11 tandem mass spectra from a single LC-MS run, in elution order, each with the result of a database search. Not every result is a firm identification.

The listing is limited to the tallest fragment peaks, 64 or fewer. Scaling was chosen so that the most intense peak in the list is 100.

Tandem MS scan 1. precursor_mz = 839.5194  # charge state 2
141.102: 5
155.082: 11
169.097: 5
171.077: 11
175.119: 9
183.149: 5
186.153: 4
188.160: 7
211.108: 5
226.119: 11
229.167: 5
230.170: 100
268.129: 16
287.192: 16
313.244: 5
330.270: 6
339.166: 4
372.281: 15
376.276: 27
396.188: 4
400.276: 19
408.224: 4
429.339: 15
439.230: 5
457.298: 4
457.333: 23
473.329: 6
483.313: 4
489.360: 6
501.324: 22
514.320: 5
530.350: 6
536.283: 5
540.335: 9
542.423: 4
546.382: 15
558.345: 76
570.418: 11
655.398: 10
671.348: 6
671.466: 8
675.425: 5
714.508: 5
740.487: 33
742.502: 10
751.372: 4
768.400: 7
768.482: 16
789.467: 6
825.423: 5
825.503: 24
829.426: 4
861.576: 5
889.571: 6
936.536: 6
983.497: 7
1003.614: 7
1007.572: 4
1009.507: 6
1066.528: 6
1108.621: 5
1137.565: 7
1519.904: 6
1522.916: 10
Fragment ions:
y1	376.276
y2	489.360
y3	546.382
y4	675.425
y5	789.467
y6	936.536
y7	1007.572
y8	1108.621
b2	457.333
b3	570.418
b4	671.466
b5	742.502
b6	889.571
b7	1003.614
a1	330.270
a2	429.339
a3	542.423
a5	714.508
a6	861.576
cleaved tag	230.170
Peptide matches:
  K[TMT6plex]VITAFNEGLK[TMT6plex] 95%
  [TMT6plex]-KVITAFNEGLK[TMT6plex] 5%
These differ only in where the modification sits.
Modified residues: a TMT 6/10/11-plex tag on K1 and a TMT 6/10/11-plex tag on K11
Formula: C72[13C]8H134N16[15N]2O20
Cleavages seen: 9 of 10

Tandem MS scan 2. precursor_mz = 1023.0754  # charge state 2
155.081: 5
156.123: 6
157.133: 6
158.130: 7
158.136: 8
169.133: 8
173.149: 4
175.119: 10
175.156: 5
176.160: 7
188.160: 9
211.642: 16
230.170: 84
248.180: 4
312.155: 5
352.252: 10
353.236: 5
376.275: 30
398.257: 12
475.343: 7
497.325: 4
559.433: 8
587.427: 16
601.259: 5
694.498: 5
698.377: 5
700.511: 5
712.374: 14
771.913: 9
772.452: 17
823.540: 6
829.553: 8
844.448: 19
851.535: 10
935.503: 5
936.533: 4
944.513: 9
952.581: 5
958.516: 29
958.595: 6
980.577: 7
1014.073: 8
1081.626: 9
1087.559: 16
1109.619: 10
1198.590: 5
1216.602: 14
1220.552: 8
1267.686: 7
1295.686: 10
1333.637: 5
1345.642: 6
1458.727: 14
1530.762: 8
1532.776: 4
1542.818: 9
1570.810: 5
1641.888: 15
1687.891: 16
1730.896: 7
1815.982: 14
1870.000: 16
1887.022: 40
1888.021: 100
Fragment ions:
y1	376.275
y2	475.343
y6	958.516
y7	1087.559
y8	1216.602
y9	1345.642
y10	1458.727
b1	587.427
b2	700.511
b3	829.553
b4	958.595
b7	1295.686
b8(2+)	712.374
b9	1570.810
y8-H2O	1198.590
a1	559.433
a7	1267.686
a9	1542.818
parent-H2O(2+)	1014.073
cleaved tag	230.170
Peptide matches:
  [TMT6plex]-K[TMT6plex]LEEEGEQFVK[TMT6plex] plus a sodium ion in place of a proton (+21.982 Da), site not determined 90%
Organism: Mus musculus

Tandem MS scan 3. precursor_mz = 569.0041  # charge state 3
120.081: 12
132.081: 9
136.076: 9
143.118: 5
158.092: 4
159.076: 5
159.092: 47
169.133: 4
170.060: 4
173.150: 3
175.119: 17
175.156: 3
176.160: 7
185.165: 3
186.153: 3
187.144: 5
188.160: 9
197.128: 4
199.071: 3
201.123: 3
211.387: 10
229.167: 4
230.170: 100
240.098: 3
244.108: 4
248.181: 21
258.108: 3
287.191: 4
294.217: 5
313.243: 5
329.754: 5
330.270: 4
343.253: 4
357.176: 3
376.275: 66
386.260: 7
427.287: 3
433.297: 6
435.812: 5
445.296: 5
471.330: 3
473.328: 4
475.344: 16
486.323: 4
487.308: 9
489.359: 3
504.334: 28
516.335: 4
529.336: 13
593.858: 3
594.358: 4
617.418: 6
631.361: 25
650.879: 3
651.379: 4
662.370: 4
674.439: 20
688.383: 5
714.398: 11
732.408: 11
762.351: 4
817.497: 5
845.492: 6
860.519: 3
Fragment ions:
y1	376.275
y2	504.334
y3	617.418
y4	674.439
y5	860.519
y6(2+)	487.308
b2	445.296
b3	516.335
b4	631.361
b5	732.408
b6	845.492
y2-H2O	486.323
b2-H2O	427.287
b5-H2O	714.398
a1	330.270
a6	817.497
imm W	159.092
cleaved tag	230.170
Peptide matches:
  K[TMT6plex]SADTLWGIQK[TMT6plex] 98%
Modified residues: a TMT 6/10/11-plex tag on K1 and a TMT 6/10/11-plex tag on K11
Formula: C72[13C]8H131N17[15N]2O21
Cleavages seen: 9 of 10
Organism: Mus musculus

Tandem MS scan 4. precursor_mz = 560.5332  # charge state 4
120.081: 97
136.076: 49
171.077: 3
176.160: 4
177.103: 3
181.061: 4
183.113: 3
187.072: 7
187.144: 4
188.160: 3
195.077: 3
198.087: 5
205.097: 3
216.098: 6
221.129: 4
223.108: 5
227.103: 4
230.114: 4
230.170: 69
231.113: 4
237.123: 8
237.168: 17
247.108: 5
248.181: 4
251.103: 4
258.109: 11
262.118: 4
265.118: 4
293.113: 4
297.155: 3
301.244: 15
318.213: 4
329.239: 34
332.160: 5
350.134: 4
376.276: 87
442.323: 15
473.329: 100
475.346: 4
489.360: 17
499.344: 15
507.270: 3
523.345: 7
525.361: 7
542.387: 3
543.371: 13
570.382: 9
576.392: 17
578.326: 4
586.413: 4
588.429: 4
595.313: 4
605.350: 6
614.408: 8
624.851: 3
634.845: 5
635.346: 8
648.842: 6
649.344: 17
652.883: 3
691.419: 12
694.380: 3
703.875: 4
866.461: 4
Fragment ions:
y1	376.276
y2	473.329
y2(2+)	237.168
y3	586.413
y13(2+)	866.461
b3	258.109
a3	230.114
internal-GF-CO	177.103
internal-GE	187.072
internal-NT-H2O	198.087
internal-GF	205.097
internal-NT	216.098
internal-YS-CO	223.108
internal-TY-CO	237.123
internal-TY-H2O	247.108
internal-YS	251.103
internal-FN	262.118
internal-TY	265.118
internal-EY	293.113
internal-GEY	350.134
imm F	120.081
imm Y	136.076
cleaved tag	230.170
Peptide matches:
  AGEYSVTYDGFNTFTIPK[TMT6plex] 60%
  none of these 40%

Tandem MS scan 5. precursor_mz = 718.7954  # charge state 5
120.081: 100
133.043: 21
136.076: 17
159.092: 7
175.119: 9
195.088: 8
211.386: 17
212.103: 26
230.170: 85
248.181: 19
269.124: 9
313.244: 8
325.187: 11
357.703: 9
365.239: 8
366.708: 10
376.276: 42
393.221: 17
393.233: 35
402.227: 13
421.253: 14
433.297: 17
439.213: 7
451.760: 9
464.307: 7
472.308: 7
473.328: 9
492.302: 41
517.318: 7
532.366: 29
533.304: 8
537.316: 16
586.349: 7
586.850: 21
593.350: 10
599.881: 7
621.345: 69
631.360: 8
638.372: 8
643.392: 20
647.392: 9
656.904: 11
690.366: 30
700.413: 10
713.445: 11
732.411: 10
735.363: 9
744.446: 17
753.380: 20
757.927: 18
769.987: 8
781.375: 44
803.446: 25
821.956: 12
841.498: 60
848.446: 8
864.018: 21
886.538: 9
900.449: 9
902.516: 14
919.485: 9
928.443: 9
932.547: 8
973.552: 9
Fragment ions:
y1	376.276
y2	433.297
y3	532.366
y4	647.392
y5	744.446
y6	841.498
y6(2+)	421.253
y7(2+)	599.881
y8(2+)	656.904
y9(2+)	713.445
y10(2+)	769.987
y12(2+)	864.018
y13(2+)	932.547
b1	393.233
b2	492.302
b3	621.345
b4	781.375
b5	928.443
a1	365.239
a2	464.307
a3	593.350
a4	753.380
a5	900.449
internal-HG	195.088
internal-PN	212.103
internal-GPN	269.124
internal-PNI	325.187
internal-LHGM	439.213
internal-NK[TMT6plex]	472.308
imm F	120.081
imm C(cam)	133.043
imm Y	136.076
cleaved tag	230.170
Peptide matches:
  [TMT6plex]-YVEC[Carbamidomethyl]FTGPNIMALHGMLINK[TMT6plex]PPDVGK[TMT6plex] with an M+1 precursor 95%
Modified residues: a TMT 6/10/11-plex tag on the N-terminus, carbamidomethylation on C4, a TMT 6/10/11-plex tag on K20 and a TMT 6/10/11-plex tag on K26
Formula: C154[13C]12H265N36[15N]3O42S3
Cleavages seen: 17 of 25
Organism: Mus musculus

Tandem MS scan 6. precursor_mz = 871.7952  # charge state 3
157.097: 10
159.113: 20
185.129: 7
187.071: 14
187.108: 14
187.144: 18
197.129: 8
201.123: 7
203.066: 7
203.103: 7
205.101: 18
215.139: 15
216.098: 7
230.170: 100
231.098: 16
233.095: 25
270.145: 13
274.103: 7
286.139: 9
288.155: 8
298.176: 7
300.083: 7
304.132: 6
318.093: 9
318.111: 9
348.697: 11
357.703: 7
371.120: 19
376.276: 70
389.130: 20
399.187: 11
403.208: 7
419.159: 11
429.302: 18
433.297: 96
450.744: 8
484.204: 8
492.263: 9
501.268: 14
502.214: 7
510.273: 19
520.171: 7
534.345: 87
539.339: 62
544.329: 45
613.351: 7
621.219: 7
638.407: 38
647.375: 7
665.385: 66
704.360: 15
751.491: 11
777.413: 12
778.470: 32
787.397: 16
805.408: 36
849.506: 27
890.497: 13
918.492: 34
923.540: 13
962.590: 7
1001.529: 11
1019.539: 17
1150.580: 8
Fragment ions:
y1	376.276
y2	433.297
y3	534.345
y4	665.385
y5	778.470
y6	849.506
y7	962.590
b2	429.302
b3	544.329
b4	704.360
b5	805.408
b5(2+)	403.208
b6	918.492
b7	1019.539
b7(2+)	510.273
b8	1150.580
y4-H2O	647.375
b5-H2O	787.397
b6-H2O(2+)	450.744
b7-H2O	1001.529
b7-H2O(2+)	501.268
a5	777.413
a6	890.497
internal-LA	185.129
internal-AD	187.071
internal-TI-CO	187.144
internal-TI-H2O	197.129
internal-DS	203.066
internal-TM-CO	205.101
internal-TI	215.139
internal-TM	233.095
internal-ADS	274.103
internal-DSD-H2O	300.083
internal-TMA	304.132
internal-DSD	318.093
internal-MAD	318.111
internal-ADSD	389.130
internal-TMAD	419.159
cleaved tag	230.170
Peptide matches:
  K[TMT6plex]ADC[Carbamidomethyl]TITMADSDLLALMTGK[TMT6plex] 98%
Modified residues: a TMT 6/10/11-plex tag on K1, carbamidomethylation on C4 and a TMT 6/10/11-plex tag on K20
Formula: C105[13C]8H195N25[15N]2O36S3
Cleavages seen: 14 of 19
Organism: Mus musculus

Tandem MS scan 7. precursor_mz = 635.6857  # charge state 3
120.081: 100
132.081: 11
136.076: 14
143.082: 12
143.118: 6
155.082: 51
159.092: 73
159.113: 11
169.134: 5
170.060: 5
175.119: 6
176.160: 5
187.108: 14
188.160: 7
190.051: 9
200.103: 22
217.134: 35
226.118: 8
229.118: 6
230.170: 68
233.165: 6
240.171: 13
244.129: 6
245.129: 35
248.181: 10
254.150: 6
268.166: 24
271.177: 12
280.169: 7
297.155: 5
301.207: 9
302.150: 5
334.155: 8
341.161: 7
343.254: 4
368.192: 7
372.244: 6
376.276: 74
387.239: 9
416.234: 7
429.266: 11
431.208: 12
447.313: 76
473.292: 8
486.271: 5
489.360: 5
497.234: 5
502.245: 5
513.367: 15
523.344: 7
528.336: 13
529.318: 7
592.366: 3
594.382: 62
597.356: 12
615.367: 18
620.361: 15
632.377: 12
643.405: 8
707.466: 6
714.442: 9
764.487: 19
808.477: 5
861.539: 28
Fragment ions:
y1	376.276
y2	447.313
y3	594.382
y4	707.466
y5	764.487
y6	861.539
b2	143.082
b3	200.103
b5-H2O	368.192
internal-PG	155.082
internal-VS-CO	159.113
internal-VS	187.108
internal-PF-CO	217.134
internal-GVS-H2O	226.118
internal-VE	229.118
internal-GVS	244.129
internal-PF	245.129
internal-PGL	268.166
internal-FW	334.155
internal-WPG	341.161
internal-PFW	431.208
internal-PGLFA	486.271
imm F	120.081
imm W	159.092
cleaved tag	230.170
Peptide matches:
  AAGVSVEPFWPGLFAK[TMT6plex] 99%
Modified residues: a TMT 6/10/11-plex tag on K16
Formula: C90[13C]4H138N19[15N]O22
Cleavages seen: 8 of 15
Organism: Mus musculus

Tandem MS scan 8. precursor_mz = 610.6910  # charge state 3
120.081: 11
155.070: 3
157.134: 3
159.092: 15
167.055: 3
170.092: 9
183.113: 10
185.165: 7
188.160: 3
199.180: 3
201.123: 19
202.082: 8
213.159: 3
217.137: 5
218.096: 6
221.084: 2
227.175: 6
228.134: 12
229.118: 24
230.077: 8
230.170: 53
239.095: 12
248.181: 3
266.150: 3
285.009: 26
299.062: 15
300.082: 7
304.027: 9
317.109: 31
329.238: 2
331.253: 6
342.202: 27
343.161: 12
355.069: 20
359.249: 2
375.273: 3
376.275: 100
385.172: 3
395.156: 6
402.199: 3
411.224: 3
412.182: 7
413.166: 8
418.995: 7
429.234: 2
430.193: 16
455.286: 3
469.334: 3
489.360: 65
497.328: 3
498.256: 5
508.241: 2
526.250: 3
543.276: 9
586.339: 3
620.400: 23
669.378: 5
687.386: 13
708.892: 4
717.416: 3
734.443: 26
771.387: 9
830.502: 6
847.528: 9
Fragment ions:
y1	376.275
y2	489.360
y3	620.400
y4	734.443
y5	847.528
b2	229.118
b3	342.202
b4	455.286
b7	771.387
y1-NH3	359.249
y4-NH3	717.416
y5-NH3	830.502
a2	201.123
internal-LV-CO	185.165
internal-IL-CO	199.180
internal-SN	202.082
internal-LV	213.159
internal-IL	227.175
internal-IN	228.134
internal-ND	230.077
internal-SND	317.109
internal-NDL	343.161
internal-DILS	429.234
internal-LSND	430.193
cleaved tag	230.170
Peptide matches:
  LDILSNDLVINMLK[TMT6plex] 99%
Modified residues: a TMT 6/10/11-plex tag on K14
Formula: C79[13C]4H145N18[15N]O24S
Cleavages seen: 9 of 13

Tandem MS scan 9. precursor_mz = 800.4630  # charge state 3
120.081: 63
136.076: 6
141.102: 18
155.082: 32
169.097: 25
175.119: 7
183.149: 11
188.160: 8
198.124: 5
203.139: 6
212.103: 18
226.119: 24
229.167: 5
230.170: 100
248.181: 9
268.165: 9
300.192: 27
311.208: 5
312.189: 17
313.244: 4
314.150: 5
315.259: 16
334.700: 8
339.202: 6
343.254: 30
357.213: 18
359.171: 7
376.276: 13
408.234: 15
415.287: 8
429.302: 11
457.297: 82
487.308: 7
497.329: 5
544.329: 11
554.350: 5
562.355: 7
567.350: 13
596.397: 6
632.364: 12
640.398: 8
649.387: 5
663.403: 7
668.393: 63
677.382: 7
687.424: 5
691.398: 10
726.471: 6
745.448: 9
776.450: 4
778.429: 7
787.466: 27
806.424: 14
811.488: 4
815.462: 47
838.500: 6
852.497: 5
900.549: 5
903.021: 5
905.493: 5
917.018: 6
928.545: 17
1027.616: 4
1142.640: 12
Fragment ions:
y2	203.139
y3	300.192
y4	357.213
y6	567.350
b1	343.254
b2	457.297
b3	554.350
b4	668.393
b5	815.462
b6	928.545
b7	1027.616
b8	1142.640
b11(2+)	852.497
b12(2+)	917.018
y4-H2O	339.202
a1	315.259
a2	429.302
a4	640.398
a5	787.466
a6	900.549
internal-PA-CO	141.102
internal-GP	155.082
internal-PA	169.097
internal-NP	212.103
internal-GPA	226.119
internal-PLG	268.165
internal-PNF	359.171
internal-GK[TMT6plex]	415.287
internal-K[TMT6plex]E	487.308
internal-GK[TMT6plex]E	544.329
internal-FGK[TMT6plex]	562.355
internal-DFGK[TMT6plex]	677.382
internal-FGK[TMT6plex]E	691.398
imm F	120.081
cleaved tag	230.170
Peptide matches:
  [TMT6plex]-LNPNFLVDFGK[TMT6plex]EPLGPAL 99%
Modified residues: a TMT 6/10/11-plex tag on the N-terminus and a TMT 6/10/11-plex tag on K11
Formula: C108[13C]8H181N23[15N]2O29
Cleavages seen: 13 of 17

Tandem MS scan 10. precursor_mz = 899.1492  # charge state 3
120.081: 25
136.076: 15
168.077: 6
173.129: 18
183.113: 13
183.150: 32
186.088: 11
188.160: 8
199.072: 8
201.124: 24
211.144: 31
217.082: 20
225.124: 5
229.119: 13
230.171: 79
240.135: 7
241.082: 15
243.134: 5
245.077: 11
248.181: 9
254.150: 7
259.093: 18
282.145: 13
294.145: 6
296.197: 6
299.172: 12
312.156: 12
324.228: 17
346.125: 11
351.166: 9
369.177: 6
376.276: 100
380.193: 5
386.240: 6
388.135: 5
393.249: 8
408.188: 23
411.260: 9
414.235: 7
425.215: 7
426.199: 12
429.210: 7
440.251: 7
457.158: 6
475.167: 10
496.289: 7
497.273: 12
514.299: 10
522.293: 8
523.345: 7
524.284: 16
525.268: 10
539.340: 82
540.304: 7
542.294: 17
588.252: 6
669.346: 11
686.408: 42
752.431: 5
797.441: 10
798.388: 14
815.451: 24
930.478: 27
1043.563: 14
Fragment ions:
y1	376.276
y2	539.340
y3	686.408
y4	815.451
y5	930.478
y6	1043.563
b2	186.088
b3	299.172
b6	542.294
b8	752.431
y4-H2O	797.441
b2-H2O	168.077
b3-NH3	282.145
b4-NH3	369.177
b5-H2O	425.215
b5-NH3	426.199
b6-H2O	524.284
b6-NH3	525.268
a6	514.299
internal-LS-CO	173.129
internal-LS-H2O	183.113
internal-PI-CO	183.150
internal-SE-H2O	199.072
internal-LS	201.124
internal-PI	211.144
internal-SE	217.082
internal-EL-H2O	225.124
internal-LD	229.119
internal-EE-H2O	241.082
internal-EL	243.134
internal-DE	245.077
internal-GVP	254.150
internal-EE	259.093
internal-PIL	324.228
internal-SEE	346.125
internal-EEE	388.135
internal-PILS	411.260
internal-SEEE	475.167
internal-PILSE	540.304
internal-PILSEE	669.346
imm F	120.081
imm Y	136.076
cleaved tag	230.171
Peptide matches:
  QGLSGVPILSEEELSLLDEFYK[TMT6plex] 90%
Modified residues: a TMT 6/10/11-plex tag on K22
Formula: C120[13C]4H196N25[15N]O40
Cleavages seen: 10 of 21
Organism: Mus musculus

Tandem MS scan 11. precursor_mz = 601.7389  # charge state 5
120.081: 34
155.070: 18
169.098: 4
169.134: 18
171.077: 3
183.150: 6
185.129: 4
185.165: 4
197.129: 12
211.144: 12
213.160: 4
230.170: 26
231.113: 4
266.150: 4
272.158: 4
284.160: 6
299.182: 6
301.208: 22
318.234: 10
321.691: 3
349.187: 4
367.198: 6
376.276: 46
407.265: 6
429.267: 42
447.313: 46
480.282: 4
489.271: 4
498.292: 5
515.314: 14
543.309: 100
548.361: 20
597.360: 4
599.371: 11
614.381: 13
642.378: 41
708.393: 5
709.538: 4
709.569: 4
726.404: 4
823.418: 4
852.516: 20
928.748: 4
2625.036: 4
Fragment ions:
y1	376.276
y2	447.313
y3	548.361
y4	708.393
y5	823.418
b1	301.208
b2	429.267
b3	543.309
b4	642.378
b6	852.516
a3	515.314
a4	614.381
internal-VP-CO	169.134
internal-PL-CO	183.150
internal-IA	185.129
internal-LV-CO	185.165
internal-VP	197.129
internal-PL	211.144
internal-LV	213.160
internal-PVS-H2O	266.150
internal-PVS	284.160
internal-VPLP	407.265
internal-LVEF	489.271
internal-PVSTL	498.292
internal-PVSTLV	597.360
imm F	120.081
cleaved tag	230.170
Peptide matches:
  [TMT6plex]-AQNVPLPVSTLVEFVIAATDC[Carbamidomethyl]TAK[TMT6plex] with an M+2 precursor 90%
Modified residues: a TMT 6/10/11-plex tag on the N-terminus, carbamidomethylation on C21 and a TMT 6/10/11-plex tag on K24
Formula: C129[13C]8H226N30[15N]2O40S
Cleavages seen: 10 of 23
Organism: Mus musculus

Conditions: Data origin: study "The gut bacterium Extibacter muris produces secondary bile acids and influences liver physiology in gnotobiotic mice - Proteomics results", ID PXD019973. The sample comes from Mus musculus. The sample: material: liver. Protein cleavage by trypsin. The data come from Q Exactive HF.